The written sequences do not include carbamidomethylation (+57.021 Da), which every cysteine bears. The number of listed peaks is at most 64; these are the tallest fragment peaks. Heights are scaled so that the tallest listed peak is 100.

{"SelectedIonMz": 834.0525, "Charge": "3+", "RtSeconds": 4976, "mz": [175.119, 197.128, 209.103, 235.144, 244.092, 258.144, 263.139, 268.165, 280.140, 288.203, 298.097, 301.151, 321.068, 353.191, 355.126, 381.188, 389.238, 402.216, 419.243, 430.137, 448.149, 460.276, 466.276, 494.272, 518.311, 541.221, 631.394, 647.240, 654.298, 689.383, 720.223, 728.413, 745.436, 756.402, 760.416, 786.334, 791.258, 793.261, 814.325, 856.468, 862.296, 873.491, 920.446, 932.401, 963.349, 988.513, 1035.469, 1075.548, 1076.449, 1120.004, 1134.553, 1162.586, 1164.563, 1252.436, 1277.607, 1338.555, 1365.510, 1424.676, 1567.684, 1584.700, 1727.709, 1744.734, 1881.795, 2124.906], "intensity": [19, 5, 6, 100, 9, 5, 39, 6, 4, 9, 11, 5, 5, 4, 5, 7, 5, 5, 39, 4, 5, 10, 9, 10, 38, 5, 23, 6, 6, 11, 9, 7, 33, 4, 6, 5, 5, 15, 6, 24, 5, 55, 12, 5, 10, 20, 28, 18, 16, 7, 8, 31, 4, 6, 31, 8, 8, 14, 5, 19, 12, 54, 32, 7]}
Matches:
1. YVLTAAHCCFDSSDQNLVMIR 0.99
Calculated monoisotopic mass: 2499.1345 Da
Bond coverage: 17 of 20
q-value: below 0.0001
Precursor neutral mass: 2499.136 Da
Order not shown by the fragments: Y1-V2, T4-A6
Fragment ions: 175.119 [y1], 288.203 [y2], 419.243 [y3], 518.311 [y4], 631.394 [y5], 745.436 [y6], 873.491 [y7], 988.513 [y8], 1075.548 [y9], 1162.586 [y10], 1277.607 [y11], 1424.676 [y12], 1584.700 [y13], 1744.734 [y14], 1881.795 [y15], 2124.906 [y18], 263.139 [b2], 756.402 [b7], 1076.449 [b9], 1338.555 [b11], 814.325 [b14^2+], 402.216 [y3-NH3], 728.413 [y6-NH3], 856.468 [y7-NH3], 1567.684 [y13-NH3], 1727.709 [y14-NH3], 932.401 [y15-H2O^2+], 235.144 [a2], 209.103 [internal AH], 244.092 [internal DQ], 280.140 [internal AAH], 298.097 [internal HC], 321.068 [internal CC], 381.188 [internal TAAH]

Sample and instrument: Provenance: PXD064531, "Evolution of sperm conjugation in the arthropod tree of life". Sample conditions: organism: Cuerna striata; material: spermatostyles (pooled from several males); extract: SDS-PAGE gel slice, in-gel tryptic digest; fraction: gel slice 4. Protease: trypsin. Mass spectrometer used: Orbitrap Fusion Lumos.